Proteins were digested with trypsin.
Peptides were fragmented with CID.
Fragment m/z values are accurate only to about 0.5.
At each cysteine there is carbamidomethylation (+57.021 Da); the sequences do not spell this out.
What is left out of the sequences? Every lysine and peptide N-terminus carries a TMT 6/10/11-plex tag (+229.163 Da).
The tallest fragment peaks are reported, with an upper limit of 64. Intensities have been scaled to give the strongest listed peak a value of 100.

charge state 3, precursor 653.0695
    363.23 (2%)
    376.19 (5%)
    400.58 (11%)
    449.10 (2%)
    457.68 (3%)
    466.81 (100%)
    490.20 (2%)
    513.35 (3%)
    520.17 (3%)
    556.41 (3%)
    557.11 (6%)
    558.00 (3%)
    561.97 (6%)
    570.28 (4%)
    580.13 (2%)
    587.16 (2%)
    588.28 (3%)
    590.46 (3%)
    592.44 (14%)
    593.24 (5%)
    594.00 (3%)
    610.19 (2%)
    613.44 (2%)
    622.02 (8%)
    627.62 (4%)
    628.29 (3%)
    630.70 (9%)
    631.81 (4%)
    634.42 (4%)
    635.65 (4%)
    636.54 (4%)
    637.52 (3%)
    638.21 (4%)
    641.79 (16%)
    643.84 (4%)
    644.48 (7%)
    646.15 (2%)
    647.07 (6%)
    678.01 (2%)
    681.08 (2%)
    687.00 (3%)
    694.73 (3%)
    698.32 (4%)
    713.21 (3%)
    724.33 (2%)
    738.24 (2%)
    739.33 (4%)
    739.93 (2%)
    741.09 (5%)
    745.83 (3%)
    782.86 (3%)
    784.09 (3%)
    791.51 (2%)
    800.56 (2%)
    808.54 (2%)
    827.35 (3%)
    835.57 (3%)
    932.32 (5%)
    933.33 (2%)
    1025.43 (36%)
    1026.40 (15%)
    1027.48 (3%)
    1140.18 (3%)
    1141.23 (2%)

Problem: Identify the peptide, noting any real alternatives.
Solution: VSTLGPLQPPPAPPK [confident, 99%]

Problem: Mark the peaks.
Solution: y1 = 376.19, y3 = 570.28, y6 = 835.57, y7²⁺ = 466.81, b8 = 1025.43, b8 13C = 1026.40